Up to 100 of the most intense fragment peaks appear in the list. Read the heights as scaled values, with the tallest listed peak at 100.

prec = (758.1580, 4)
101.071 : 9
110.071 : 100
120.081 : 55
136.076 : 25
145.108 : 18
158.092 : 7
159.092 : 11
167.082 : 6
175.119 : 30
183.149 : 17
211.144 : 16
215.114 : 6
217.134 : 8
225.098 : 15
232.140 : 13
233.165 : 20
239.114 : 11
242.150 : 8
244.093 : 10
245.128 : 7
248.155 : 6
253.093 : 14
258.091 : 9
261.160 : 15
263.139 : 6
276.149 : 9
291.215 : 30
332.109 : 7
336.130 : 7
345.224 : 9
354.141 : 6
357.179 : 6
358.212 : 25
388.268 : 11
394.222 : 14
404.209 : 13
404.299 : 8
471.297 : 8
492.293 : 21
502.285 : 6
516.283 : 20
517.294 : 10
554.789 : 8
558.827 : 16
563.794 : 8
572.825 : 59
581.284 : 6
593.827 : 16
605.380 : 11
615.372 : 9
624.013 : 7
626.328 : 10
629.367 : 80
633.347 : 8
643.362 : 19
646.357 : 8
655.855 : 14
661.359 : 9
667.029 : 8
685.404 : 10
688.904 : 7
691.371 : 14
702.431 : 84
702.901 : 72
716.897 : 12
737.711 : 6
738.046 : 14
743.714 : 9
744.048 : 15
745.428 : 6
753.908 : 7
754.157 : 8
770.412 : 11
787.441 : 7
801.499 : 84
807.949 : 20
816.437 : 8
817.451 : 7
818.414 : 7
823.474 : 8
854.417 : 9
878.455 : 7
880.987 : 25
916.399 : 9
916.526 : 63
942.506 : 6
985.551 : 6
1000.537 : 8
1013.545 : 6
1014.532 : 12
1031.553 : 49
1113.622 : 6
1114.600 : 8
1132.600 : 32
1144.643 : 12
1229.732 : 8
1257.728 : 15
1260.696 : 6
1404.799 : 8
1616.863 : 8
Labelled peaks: imm Q = 101.071 | imm H = 110.071 | imm F = 120.081 | whole tag = 145.108 | y1-NH3 = 158.092 | y1 = 175.119 | internal PL-CO = 183.149 | internal PL = 211.144 | y2-NH3 = 215.114 | internal PF-CO = 217.134 | internal DH-CO = 225.098 | y2 = 232.140 | internal FL-CO = 233.165 | internal HT = 239.114 | internal QL = 242.150 | internal QD = 244.093 | internal PF = 245.128 | a1 = 248.155 | internal DH = 253.093 | internal FL = 261.160 | b1 = 276.149 | internal DHT-H2O = 336.130 | y3 = 345.224 | internal DHT = 354.141 | internal IQD = 357.179 | internal PFL = 358.212 | b5^2 = 394.222 | b2 = 404.209 | internal PFLI = 471.297 | y4 = 492.293 | b7^2 = 516.283 | b3 = 517.294 | b8^2 = 572.825 | y5 = 605.380 | y11-NH3^2 = 626.328 | b9^2 = 629.367 | b14^3 = 633.347 | b15^3 = 667.029 | y6-NH3 = 685.404 | y6 = 702.431 | b10^2 = 702.901 | b5-NH3 = 770.412 | b5 = 787.441 | y7 = 801.499 | b12^2 = 823.474 | b13^2 = 880.987 | y8 = 916.526 | b7-H2O = 1013.545 | b7-NH3 = 1014.532 | b7 = 1031.553 | y10-NH3 = 1114.600 | b8 = 1144.643 | a9 = 1229.732 | b9 = 1257.728 | b10 = 1404.799
Potential peptides:
- [iTRAQ4plex]-MQLNRPFLIFIQDHTNDVPLFLGR at M+1 (90%)
Mods: an iTRAQ 4-plex tag on the N-terminus
Chemical formula: C137[13C]3H218N37[15N]O35S
Cleavages seen: 20 of 23

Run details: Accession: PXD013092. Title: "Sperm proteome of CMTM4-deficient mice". Species sampled: Mus musculus. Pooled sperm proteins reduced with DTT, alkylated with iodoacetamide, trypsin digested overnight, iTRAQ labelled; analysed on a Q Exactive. Experimental condition: material: sperm; itraq mix: Cmtm4 knockout and wild type. The protease used was trypsin. Tandem mass spectra were obtained on Q Exactive.